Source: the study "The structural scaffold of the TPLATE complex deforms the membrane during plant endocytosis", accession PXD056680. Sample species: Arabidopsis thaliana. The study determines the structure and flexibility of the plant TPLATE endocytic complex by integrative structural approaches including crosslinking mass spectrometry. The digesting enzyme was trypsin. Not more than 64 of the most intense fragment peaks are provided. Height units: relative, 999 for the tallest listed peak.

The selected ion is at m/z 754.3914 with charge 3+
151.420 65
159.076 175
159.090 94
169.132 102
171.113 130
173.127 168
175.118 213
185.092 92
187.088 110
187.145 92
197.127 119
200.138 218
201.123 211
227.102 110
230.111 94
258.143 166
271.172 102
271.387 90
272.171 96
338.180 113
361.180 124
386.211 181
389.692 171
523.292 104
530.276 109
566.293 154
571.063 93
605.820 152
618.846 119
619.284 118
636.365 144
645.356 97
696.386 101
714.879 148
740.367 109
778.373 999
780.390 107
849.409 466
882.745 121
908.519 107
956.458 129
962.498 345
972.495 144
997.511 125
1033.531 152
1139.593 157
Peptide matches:
  SIGLSTLSPDVSAALAPDVEYR, probability 90%
Mods: none
Elemental formula: C99H161N25O35
Monoisotopic mass: 2260.1587 Da
Matched intensity: 51%
Precursor neutral mass: 2260.152 Da
Peptide ends: one end was not made by the enzyme
Order taken from the database: S1-I2, L4-A13, P17-D18, V19-E20
Matched peaks: 159.076 int SA, 171.113 int IG, 173.127 a2, 175.118 y1, 185.092 int SP, 201.123 b2, 258.143 b3, 338.180 y2, 389.692 y6++, 566.293 y4, 778.373 y6, 849.409 y7, 962.498 y8, 1033.531 y9, 1139.593 b12-H2O